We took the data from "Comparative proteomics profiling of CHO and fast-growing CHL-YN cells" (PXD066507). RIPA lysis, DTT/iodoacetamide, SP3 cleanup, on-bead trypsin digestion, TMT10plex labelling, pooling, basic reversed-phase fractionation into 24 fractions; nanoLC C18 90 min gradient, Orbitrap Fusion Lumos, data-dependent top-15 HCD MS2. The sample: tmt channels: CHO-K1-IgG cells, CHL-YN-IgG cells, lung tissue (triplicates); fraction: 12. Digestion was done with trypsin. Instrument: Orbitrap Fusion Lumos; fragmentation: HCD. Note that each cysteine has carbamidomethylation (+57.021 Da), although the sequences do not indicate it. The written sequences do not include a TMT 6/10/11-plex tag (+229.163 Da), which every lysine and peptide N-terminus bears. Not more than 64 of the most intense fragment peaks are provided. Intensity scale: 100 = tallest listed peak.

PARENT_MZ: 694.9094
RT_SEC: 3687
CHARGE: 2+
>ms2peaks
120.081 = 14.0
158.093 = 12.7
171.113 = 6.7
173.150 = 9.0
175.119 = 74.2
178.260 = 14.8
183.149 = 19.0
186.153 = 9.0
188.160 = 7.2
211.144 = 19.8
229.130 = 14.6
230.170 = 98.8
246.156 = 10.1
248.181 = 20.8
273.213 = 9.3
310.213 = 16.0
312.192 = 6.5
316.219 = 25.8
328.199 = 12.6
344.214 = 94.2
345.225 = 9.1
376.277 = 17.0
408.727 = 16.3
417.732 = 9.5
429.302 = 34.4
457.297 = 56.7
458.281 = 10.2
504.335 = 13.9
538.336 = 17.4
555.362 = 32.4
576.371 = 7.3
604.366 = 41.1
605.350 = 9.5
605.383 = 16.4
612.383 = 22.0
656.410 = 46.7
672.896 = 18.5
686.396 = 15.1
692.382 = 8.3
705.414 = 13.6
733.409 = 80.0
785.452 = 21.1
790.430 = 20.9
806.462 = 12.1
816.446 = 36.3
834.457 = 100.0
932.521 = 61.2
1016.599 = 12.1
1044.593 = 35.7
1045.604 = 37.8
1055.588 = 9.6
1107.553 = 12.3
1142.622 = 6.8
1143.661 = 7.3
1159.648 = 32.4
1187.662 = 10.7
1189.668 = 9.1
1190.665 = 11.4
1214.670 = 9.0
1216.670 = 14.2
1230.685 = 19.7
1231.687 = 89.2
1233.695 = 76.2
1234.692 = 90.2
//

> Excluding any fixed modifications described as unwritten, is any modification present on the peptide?
No, none.

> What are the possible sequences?
- NIFETPIVAR (prob. 0.99)

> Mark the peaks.
175.119 [y1] | 246.156 [y2] | 345.225 [y3] | 555.362 [y5] | 656.410 [y6] | 785.452 [y7] | 932.521 [y8] | 1045.604 [y9] | 344.214 [b1] | 457.297 [b2] | 604.366 [b3] | 733.409 [b4] | 834.457 [b5] | 1044.593 [b7] | 1143.661 [b8] | 158.093 [y1-NH3] | 229.130 [y2-NH3] | 328.199 [y3-NH3] | 538.336 [y5-NH3] | 816.446 [b5-H2O] | 316.219 [a1] | 429.302 [a2] | 576.371 [a3] | 705.414 [a4] | 806.462 [a5] | 1016.599 [a7] | 686.396 [parent-NH3++] | 171.113 [int(VA)] | 183.149 [int(PI-CO)] | 211.144 [int(PI)] | 310.213 [int(PIV)] | 312.192 [int(TPI)] | 120.081 [immonium F] | 230.170 [intact tag]